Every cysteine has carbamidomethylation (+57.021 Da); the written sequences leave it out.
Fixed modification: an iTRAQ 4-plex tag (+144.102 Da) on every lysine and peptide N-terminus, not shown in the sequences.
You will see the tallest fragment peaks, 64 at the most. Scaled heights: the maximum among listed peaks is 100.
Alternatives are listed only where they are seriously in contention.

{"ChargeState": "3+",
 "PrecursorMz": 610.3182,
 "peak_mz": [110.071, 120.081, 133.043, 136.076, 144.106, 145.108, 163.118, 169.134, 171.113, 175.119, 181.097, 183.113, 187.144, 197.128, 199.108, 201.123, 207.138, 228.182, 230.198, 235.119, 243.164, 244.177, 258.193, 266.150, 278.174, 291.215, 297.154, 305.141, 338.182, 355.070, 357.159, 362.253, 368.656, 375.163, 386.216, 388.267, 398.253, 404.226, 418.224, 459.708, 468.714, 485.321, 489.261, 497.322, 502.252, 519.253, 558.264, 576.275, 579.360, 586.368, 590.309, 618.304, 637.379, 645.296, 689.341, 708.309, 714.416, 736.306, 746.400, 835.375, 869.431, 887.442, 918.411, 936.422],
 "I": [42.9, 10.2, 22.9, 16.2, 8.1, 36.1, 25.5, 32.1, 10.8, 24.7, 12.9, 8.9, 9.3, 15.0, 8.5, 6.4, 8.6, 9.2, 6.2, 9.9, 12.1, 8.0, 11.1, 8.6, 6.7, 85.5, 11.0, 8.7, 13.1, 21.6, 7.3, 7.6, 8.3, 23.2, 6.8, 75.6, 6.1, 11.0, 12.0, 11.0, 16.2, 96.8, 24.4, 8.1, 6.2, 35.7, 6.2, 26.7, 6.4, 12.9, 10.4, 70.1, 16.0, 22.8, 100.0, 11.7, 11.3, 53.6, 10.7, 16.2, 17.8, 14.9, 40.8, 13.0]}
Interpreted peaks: [(291.215, "y1 +K"), (388.267, "y2 +P"), (485.321, "y3 +P"), (243.164, "y3++"), (586.368, "y4 +T"), (746.400, "y5 +C"), (258.193, "b1 +L"), (418.224, "b2 +C"), (489.261, "b3 +A"), (618.304, "b4 +E"), (689.341, "b5 +A"), (887.442, "b7 +PT"), (869.431, "b7-H2O"), (230.198, "a1"), (590.309, "a4"), (169.134, "PV-CO internal"), (171.113, "PT-CO internal"), (181.097, "PT-H2O internal"), (197.128, "PV internal"), (199.108, "PT internal"), (357.159, "PVC internal"), (133.043, "imm C(cam)"), (145.108, "tag ion")]
Candidate peptides: {"LCAEAPTPVCTPPK": "90%"}
Formula: C74[13C]6H133N19[15N]2O23S2; Bond coverage: 11 of 13; Protein match: Expressed sequence BB014433 (BB014433, Q8C5R5); Species: Mus musculus

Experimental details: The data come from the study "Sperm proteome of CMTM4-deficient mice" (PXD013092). Organism(s): Mus musculus. Recorded for this sample: material: sperm; itraq mix: Cmtm4 knockout and wild type. Digested with trypsin. The experiment used Q Exactive as its mass spectrometer.